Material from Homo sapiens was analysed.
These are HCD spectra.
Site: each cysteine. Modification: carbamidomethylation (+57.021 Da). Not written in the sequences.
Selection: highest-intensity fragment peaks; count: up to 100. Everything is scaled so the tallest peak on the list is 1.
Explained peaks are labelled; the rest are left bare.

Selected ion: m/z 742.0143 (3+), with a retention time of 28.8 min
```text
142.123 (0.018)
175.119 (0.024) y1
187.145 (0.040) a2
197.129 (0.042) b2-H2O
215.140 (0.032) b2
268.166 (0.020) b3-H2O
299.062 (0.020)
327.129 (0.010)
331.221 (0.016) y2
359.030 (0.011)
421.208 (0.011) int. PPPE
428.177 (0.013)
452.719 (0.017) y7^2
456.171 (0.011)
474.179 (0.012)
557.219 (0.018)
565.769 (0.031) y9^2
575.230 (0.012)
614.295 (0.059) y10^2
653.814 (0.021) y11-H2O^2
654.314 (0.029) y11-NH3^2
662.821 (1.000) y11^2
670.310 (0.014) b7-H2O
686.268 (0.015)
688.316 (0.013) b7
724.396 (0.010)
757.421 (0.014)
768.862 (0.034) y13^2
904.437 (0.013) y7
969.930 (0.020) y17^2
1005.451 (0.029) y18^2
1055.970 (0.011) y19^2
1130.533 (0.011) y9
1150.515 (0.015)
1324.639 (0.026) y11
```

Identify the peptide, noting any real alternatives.
ITAGSEEPDPPPEPMSEERR (prob. 0.99)

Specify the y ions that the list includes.
y1, y2, y7, y9, y10, y11, y13, y17, y18 and y19.

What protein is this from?
Hsp70-binding protein 1 (HSPBP1, Q9NZL4), residues 53 to 72.